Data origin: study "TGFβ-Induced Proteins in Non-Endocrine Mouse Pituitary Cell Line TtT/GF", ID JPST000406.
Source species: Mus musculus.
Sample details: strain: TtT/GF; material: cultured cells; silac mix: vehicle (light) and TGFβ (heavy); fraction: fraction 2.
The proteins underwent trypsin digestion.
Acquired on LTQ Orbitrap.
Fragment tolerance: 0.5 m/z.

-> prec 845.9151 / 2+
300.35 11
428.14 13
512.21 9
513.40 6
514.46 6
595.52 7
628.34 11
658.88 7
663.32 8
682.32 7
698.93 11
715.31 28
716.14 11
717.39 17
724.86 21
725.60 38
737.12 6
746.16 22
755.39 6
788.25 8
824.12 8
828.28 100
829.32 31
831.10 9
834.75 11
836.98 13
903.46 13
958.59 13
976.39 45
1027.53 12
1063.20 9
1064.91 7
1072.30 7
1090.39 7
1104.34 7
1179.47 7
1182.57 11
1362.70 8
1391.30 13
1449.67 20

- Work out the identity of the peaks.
  y2 +FK[Label:13C(6)] 300.35
y5 +NTL 628.34
y6 +S 715.31
y7 +I 828.28
y9 +EF 1104.34
y11 +EE 1362.70
y11 2+ 682.32
y12 2+ +Q 746.16
b8 976.39
b9 +S 1063.20
b12 +NTL 1391.30
prec-H2O 2+ 836.98
y7 M+1 829.32

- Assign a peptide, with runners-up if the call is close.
  AEQEEEFISNTLFK[Label:13C(6)]
Estimated probability: 0.99

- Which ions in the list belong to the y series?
  y2, y5, y6, y7, y9, y11 and y12.